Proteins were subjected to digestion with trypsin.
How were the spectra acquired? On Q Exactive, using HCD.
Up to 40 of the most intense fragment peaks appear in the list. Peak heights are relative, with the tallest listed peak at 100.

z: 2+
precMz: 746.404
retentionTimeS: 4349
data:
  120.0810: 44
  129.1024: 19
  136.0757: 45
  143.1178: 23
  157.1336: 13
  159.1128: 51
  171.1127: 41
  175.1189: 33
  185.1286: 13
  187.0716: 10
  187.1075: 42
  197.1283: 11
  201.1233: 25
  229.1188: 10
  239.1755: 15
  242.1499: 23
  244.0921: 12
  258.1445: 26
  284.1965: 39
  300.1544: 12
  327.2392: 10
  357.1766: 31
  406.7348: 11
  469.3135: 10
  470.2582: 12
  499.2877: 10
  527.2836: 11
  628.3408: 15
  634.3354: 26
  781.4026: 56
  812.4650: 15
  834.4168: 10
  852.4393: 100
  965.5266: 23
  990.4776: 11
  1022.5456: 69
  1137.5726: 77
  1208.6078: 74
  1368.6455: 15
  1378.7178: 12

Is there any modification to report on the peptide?
Yes, the peptide bears deamidation on N5.

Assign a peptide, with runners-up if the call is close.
{"IGIAN[+0.9840]GLAFNTMLR": "99%"}

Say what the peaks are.
120.08	imm. F
143.12	a2
157.13	internal-IA-CO
171.11	b2
175.12	y1
185.13	internal-IA
187.07	internal-AN[+0.9840]
242.15	internal-GIA
244.09	internal-AN[+0.9840]G
284.20	b3
300.15	internal-IAN[+0.9840]
357.18	internal-GIAN[+0.9840]
470.26	b5
499.29	a6
527.28	b6
634.34	y5
781.40	y6
852.44	y7
965.53	y8
1022.55	y9
1137.57	y10
1208.61	y11
1378.72	y13

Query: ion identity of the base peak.
m/z 852.4393 is labelled y7, which refers to the last 7 residues (AFNTMLR), charge 1+.

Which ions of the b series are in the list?
b2, b3, b5 and b6.

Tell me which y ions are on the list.
y1, y5, y6, y7, y8, y9, y10, y11 and y13.